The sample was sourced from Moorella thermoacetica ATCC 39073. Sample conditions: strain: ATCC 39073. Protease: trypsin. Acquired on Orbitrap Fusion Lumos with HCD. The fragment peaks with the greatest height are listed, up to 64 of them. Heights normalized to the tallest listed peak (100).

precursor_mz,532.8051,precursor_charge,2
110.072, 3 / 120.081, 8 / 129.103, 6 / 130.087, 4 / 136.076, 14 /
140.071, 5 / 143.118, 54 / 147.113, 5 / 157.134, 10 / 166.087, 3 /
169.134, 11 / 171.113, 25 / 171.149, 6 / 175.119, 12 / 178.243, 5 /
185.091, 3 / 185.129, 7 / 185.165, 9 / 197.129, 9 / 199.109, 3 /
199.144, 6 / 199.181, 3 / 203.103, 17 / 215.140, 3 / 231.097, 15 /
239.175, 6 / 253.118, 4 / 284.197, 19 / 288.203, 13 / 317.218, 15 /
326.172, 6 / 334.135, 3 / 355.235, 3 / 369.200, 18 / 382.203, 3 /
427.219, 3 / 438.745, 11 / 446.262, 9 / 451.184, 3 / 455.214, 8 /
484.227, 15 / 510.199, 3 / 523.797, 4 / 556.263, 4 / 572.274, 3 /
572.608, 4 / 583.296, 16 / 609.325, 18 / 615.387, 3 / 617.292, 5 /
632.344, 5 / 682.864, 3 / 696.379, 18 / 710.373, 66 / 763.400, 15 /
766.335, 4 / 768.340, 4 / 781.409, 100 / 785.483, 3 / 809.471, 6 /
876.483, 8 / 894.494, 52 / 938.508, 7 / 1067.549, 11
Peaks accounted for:
y1 +K	147.11
y3 +GL	317.22
y4 +E	446.26
y5 +Y	609.33
y6 +T	710.37
y7 +A	781.41
y8 +L	894.49
b2 +GL	171.11
b3 +L	284.20
b4 +A	355.24
y1-H2O	129.10
y1-NH3	130.09
y7-H2O	763.40
y7-H2O(2+)	382.20
y8-H2O	876.48
y8-H2O(2+)	438.75
a2	143.12
prec-H2O(2+)	523.80
internal LA-CO	157.13
internal LA	185.13
internal TYEG	451.18
immonium Y	136.08
Match: GLLATYEGLK (0.99)
Modified residues: none; Precursor error: +4.0 ppm; Share of listed intensity explained: 60%; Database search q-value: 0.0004; Measured neutral mass: 1063.596 Da; Stretches of unproven order: G1-L2, G8-L9
Apparently also in the isolation window: TETPVEEILVDGHR, 3+, precursor 532.27. Ions: y1 175.12, b2 231.10, y3 369.20, y4 484.23, y5 583.30, y6 696.38, y8 938.51, y9 1067.55